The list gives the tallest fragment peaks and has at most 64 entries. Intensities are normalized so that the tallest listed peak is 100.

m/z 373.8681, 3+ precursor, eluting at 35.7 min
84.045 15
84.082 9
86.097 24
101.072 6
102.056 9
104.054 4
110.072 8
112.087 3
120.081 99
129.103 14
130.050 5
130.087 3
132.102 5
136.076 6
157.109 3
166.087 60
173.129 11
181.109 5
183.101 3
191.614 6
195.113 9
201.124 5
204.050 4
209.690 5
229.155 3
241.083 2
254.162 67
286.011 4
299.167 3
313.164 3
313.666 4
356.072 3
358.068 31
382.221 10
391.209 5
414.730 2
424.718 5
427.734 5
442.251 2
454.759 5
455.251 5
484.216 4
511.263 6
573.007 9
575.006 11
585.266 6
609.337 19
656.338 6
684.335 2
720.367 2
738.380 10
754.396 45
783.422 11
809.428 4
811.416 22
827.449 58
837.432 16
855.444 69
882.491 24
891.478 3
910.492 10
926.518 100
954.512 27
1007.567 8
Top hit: RPQESRTVF, 99%
Modifications: none
Chemical formula: C48H78N16O15
Theoretical neutral mass: 1118.5833 Da
Share of listed intensity explained: 68%
Backbone bonds with an ion: 6 of 8
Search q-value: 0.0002
Protein: Serine/threonine-protein kinase MRCK alpha (CDC42BPA, Q5VT25)
Organism: Homo sapiens
Observed mass: 1118.582 Da
Stretches of unproven order: R1-P2, S5-R6
Peak identities: y1 166.087 | y5 609.337 | y6 738.380 | b2 254.162 | b3 382.221 | b3 2+ 191.614 | b4 511.263 | b6 754.396 | b7 855.444 | b8 954.512 | y6-H2O 720.367 | y7-H2O 2+ 424.718 | b3-NH3 2+ 183.101 | b7-H2O 837.432 | a7 827.449 | a8 926.518 | internal TV-CO 173.129 | internal TV 201.124 | Imm-E-H2O 84.045 | Imm-Q 101.072 | Imm-E 102.056 | Imm-R-NH3 112.087 | Imm-F 120.081

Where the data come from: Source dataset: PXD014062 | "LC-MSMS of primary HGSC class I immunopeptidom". The sample material stems from Homo sapiens. Conditions of this sample: material: ovarian tumor tissue; clinical group: high-grade serous ovarian carcinoma; extract: MHC class I immunoprecipitated peptides (W6/32). Prep note: protease digestion skipped. Spectrometer: Q Exactive HF.